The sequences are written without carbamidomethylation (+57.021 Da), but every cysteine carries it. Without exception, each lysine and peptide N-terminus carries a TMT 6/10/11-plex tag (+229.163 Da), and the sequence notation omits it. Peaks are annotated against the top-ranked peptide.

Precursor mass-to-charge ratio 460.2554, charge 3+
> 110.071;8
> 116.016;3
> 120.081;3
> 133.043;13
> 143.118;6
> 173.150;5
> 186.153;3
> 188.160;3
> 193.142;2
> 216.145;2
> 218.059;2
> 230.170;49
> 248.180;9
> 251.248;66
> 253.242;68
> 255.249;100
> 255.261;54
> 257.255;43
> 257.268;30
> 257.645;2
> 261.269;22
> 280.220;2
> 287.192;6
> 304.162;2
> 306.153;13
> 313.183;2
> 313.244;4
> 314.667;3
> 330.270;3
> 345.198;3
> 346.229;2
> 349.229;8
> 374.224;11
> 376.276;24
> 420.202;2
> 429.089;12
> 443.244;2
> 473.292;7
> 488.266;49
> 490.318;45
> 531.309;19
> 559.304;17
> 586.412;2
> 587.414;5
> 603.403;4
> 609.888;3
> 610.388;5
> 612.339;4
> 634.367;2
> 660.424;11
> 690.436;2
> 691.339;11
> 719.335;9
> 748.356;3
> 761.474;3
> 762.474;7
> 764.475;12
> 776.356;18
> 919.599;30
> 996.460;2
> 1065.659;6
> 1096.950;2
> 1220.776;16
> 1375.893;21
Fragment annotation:
* 376.276 = y1
* 490.318 = y2
* 603.403 = y3
* 660.424 = y4
* 287.192 = b1
* 374.224 = b2
* 488.266 = b3
* 559.304 = b4
* 719.335 = b5
* 776.356 = b6
* 473.292 = y2-NH3
* 346.229 = a2
* 531.309 = a4
* 691.339 = a5
* 748.356 = a6
* 133.043 = Imm-C(cam)
* 230.170 = tag ion
ID: GSNACGINK
Match probability: 99%
Mods: only the fixed ones
Chemical formula: C51[13C]8H101N15[15N]2O18S
Calculated monoisotopic mass: 1377.7440 Da
Precursor error: +0.2 ppm
Explained intensity: 33%
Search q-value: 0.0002
Measured neutral mass: 1377.744 Da

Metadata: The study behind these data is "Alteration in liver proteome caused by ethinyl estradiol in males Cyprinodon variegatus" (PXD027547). organism=Cyprinodon variegatus. Recorded for this sample: run type: fraction series; material: liver; sex: male; TMT mix: 5 ethinyl estradiol 100 ng/L pools and 5 solvent control (DMSO) pools; time: 7 days exposure. The digesting enzyme was trypsin. Note that the instrument was LTQ Orbitrap Elite.